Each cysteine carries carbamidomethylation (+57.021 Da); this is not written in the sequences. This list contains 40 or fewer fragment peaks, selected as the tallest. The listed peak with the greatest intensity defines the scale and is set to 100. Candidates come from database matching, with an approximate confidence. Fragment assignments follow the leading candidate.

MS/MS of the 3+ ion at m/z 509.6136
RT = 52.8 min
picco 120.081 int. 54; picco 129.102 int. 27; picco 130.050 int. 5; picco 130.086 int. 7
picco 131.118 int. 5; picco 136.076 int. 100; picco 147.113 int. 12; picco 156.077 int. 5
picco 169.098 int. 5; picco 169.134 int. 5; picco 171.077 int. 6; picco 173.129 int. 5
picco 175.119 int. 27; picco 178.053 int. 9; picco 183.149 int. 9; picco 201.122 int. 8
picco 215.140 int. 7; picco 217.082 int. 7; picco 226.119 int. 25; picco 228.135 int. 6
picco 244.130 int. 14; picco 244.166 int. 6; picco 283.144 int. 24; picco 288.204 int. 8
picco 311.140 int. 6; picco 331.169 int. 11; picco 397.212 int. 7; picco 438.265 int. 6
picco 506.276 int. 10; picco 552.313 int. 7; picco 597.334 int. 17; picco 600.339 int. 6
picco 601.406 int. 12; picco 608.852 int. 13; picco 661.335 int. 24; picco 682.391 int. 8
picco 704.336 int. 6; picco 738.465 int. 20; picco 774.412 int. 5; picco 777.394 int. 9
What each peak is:
175.119 → y1 +R
288.204 → y2 +L
601.406 → y5 +TIV
738.465 → y6 +H
438.265 → y7²⁺ +H
552.313 → y9²⁺ +NN
608.852 → y10²⁺ +L
682.391 → y11²⁺ +F
311.140 → b2 +YF
600.339 → y10-NH3²⁺
283.144 → a2
215.140 → internal-TI
228.135 → internal-LN
120.081 → imm(F)
136.076 → imm(Y)
Assignment: YFLNNHHTIVLR
Reliability: 0.99
Modified residues: none
Elemental formula: C71H107N21O17
Calculated monoisotopic mass: 1525.8154 Da
Explained intensity: 55%
Bond coverage: 8 of 11
Residues the ladder does not order: T8-V10

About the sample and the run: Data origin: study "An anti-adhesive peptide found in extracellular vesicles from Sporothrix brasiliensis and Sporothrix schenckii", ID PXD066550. Sample organism: Sporothrix sp. Digestion: trypsin. Spectra from Orbitrap Exploris 480, fragmentation method HCD.